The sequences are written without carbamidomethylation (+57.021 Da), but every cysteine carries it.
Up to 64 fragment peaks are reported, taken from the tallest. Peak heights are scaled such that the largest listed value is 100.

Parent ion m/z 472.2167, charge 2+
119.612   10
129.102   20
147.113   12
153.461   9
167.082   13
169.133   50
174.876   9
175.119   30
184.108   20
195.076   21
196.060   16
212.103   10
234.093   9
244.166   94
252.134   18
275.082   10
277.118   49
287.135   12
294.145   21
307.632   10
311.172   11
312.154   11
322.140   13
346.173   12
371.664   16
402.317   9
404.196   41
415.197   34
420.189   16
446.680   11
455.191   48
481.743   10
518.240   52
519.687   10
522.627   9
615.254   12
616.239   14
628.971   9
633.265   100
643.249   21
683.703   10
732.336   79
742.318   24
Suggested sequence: NPVDNCPK
P(correct): 99%
Lower-ranked matches: nothing close
PTMs: only the fixed ones
Calculated mass: 942.4229 Da
Intensity explained: 55%
Cleavages seen: 7 of 7
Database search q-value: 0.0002
Annotated peaks:
119.612   10 n/a
129.102   20 y1-18
147.113   12 y1
153.461   9 n/a
167.082   13 n/a
169.133   50 n/a
174.876   9 n/a
175.119   30 n/a
184.108   20 a2
195.076   21 b2-17
196.060   16 n/a
212.103   10 b2
234.093   9 n/a
244.166   94 y2
252.134   18 n/a
275.082   10 int. NC
277.118   49 n/a
287.135   12 n/a
294.145   21 b3-17
307.632   10 n/a
311.172   11 b3
312.154   11 int. PVD
322.140   13 n/a
346.173   12 n/a
371.664   16 n/a
402.317   9 n/a
404.196   41 y3
415.197   34 y7^2
420.189   16 n/a
446.680   11 n/a
455.191   48 n/a
481.743   10 n/a
518.240   52 y4
519.687   10 n/a
522.627   9 n/a
615.254   12 y5-18
616.239   14 y5-17
628.971   9 n/a
633.265   100 y5
643.249   21 n/a
683.703   10 n/a
732.336   79 y6
742.318   24 n/a

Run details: Digestion: trypsin. The instrument used was Q Exactive.